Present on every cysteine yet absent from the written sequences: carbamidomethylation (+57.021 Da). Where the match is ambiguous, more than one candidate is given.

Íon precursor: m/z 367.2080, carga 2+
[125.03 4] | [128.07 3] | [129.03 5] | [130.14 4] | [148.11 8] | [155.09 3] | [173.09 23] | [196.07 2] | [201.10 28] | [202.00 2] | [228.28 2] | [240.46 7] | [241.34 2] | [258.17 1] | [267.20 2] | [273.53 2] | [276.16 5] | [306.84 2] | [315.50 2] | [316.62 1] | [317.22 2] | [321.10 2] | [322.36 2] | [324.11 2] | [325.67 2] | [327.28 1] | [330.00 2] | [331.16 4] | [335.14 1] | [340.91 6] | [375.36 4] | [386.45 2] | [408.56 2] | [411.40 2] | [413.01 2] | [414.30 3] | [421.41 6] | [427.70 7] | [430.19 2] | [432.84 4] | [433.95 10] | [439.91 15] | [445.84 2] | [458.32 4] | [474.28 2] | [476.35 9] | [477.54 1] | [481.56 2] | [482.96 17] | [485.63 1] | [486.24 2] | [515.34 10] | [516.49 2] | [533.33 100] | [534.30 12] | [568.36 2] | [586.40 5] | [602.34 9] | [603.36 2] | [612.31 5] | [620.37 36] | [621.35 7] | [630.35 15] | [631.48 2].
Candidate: LSGTVKE
Conf.: 0.98
PTMs: none
Molecular formula: C31H56N8O12
Theoretical neutral mass: 732.4018 Da
From protein: Large ribosomal subunit protein uL11A (rpl1201, P0CT83)
Protein's organism: Schizosaccharomyces pombe
Assigned peaks: 148.11 -> y1; 276.16 -> y2; 375.36 -> y3; 476.35 -> y4; 533.33 -> y5; 620.37 -> y6; 201.10 -> b2; 586.40 -> b6; 515.34 -> y5-H2O; 602.34 -> y6-H2O; 568.36 -> b6-H2O; 173.09 -> a2; 477.54 -> y4 M+1; 516.49 -> y5-H2O M+1; 534.30 -> y5 M+1; 621.35 -> y6 M+1

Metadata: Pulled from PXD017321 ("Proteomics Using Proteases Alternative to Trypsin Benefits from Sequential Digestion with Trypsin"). The sample was sourced from Schizosaccharomyces pombe OY26. The study compares proteases alternative to trypsin (elastase, AspN, GluC, chymotrypsin, proteinase K), alone or in sequential digestion with trypsin, for protein identification and sequence coverage in fission yeast whole cell lysates. The runs deposited here are replicate digests of one lysate with AspN or GluC. Recorded for this sample: strain: oy26; material: whole cell lysate; extract: in-gel digest with GluC. Protein cleavage by Glu-C. Measured on LTQ Orbitrap Elite (CID). Fragments were measured at unit resolution, so match them within 0.5 m/z.